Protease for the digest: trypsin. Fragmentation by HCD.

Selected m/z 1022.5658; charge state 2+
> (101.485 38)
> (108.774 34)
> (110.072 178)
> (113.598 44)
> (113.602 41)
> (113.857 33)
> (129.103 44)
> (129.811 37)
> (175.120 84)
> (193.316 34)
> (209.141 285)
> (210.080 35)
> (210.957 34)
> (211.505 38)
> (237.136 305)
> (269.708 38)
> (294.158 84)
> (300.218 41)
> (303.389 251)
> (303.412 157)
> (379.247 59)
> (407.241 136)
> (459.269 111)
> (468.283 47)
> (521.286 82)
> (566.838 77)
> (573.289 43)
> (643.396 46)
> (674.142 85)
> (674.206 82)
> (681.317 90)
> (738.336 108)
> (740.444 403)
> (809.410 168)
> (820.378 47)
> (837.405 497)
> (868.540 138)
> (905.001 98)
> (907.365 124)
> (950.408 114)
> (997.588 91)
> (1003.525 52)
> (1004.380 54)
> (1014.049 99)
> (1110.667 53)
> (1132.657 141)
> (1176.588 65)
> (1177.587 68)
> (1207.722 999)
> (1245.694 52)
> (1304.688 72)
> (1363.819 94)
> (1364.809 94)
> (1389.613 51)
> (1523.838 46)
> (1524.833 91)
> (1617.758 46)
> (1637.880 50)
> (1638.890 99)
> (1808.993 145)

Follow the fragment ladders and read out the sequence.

With m/z 1022.5658 and charge 2+, the precursor has a neutral mass of 2043.117 Da.

We read the y series from the C-terminus, starting from water plus a proton (19.018):
y1 175.120: +156.102 = R
y 459.269: +284.149 = tentatively Q + R, order unknown
y 643.396: +184.127 = tentatively A + L/I, order unknown
y 740.444: +97.048 = P
y 868.540: +128.096 = K
y 997.588: +129.048 = E
y 1110.667: +113.079 = L/I
y 1207.722: +97.055 = P
y 1363.819: +156.097 = tentatively R, or G + V, order unknown
y 1523.838: +160.019 = C(+57.02)
y 1637.880: +114.042 = N
Between the last y ion and the whole peptide (MH+): 406.24 = a gap (residues unknown)

b-ion ladder, read starting at the N-terminus, from a single proton (1.007):
b2 237.136: +236.129 = tentatively H + V, order unknown
b3 294.158: +57.022 = G
b4 407.241: +113.083 = L/I
b5 521.286: +114.045 = N
b6 681.317: +160.031 = C(+57.02)
b7 738.336: +57.019 = G
b8 837.405: +99.069 = V
b 1176.588: +339.183 = a gap (residues unknown)
b 1304.688: +128.100 = K

From these steps alone: <gap 236.129>GLNC[+57.0215]GVPLEKP<gap 184.127><gap 284.149>R. I and L are not distinguished.

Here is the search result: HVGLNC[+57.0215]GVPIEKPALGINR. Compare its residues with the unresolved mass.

The gap of 236.129 is HV, calculated 236.127.
The gap of 184.127 is AL, calculated 184.121.
The gap of 284.149 is GIN, calculated 284.148.
Peptide mass: 2043.105 Da (calculated).

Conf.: 99%
Peak identities: y1 175.120 | y4 459.269 | y6 643.396 | y7 740.444 | y8 868.540 | y9 997.588 | y10 1110.667 | y11 1207.722 | y13 1363.819 | y14 1523.838 | y15 1637.880 | b2 237.136 | b3 294.158 | b4 407.241 | b5 521.286 | b6 681.317 | b7 738.336 | b8 837.405 | b11 1176.588 | b12 1304.688 | b8-NH3 820.378 | a2 209.141 | a4 379.247 | a8 809.410 | prec-NH3(2+) 1014.049 | int PIEK 468.283 | imm H 110.072 | b11 13C 1177.587